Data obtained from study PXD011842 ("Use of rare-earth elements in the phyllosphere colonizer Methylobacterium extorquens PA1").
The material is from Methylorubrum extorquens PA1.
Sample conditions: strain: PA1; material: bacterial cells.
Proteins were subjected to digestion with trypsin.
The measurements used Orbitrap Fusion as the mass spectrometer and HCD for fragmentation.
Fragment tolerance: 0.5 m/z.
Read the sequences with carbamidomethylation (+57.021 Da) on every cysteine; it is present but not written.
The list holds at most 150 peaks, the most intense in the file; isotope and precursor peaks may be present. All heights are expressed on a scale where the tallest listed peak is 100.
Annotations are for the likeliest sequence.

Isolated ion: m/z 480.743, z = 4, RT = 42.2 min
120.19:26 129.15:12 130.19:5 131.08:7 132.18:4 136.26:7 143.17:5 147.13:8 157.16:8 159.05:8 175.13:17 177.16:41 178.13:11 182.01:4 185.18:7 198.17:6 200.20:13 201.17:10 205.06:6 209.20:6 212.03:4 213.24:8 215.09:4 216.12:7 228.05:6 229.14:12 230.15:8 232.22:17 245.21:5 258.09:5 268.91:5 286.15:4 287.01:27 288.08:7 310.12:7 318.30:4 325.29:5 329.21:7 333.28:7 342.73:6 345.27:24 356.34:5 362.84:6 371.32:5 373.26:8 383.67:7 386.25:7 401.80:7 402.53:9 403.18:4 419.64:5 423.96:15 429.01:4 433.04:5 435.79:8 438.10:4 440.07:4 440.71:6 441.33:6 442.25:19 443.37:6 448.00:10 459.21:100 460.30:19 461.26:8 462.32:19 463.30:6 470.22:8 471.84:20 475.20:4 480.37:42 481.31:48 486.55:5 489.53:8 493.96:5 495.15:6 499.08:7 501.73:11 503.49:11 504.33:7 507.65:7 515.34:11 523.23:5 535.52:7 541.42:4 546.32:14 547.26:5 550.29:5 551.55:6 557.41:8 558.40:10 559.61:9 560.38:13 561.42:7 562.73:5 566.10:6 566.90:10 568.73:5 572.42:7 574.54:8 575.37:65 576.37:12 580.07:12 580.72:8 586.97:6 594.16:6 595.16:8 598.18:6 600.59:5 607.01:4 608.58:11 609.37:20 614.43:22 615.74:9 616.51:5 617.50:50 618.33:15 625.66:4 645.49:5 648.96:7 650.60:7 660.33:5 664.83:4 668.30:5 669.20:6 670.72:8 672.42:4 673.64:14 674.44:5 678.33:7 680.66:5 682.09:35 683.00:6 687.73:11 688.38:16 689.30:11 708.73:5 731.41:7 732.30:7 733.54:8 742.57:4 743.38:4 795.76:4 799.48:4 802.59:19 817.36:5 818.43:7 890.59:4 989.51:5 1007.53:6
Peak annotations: y1 +R (175.13), y2 +G (232.22), y3 +L (345.27), y4 +N (459.21), y5 +V (558.40), y9++ (515.34), b2 +GF (205.06), b5 +NNI (546.32), b10++ (560.38), b11++ +N (617.50), b12++ +E (682.09), y4-NH3 (442.25), a2 (177.16), imm F (120.19), y4-NH3 M+1 (443.37), y4 M+1 (460.30), b5 M+1 (547.26)
Likeliest peptide: GFNNIHAHDLNEVNLGR (firm, 99%)
Modifications: none; Monoisotopic mass: 1918.9398 Da; Bond coverage: 10 of 16; Protein: Large ribosomal subunit protein uL15 (rplO, A9W4S1); Protein positions: 64-80; Species: Methylorubrum extorquens; Observed mass: 1918.943 Da; Residues whose order the peaks leave open: G1-F2, N3-I5, H6-H8, D9-L10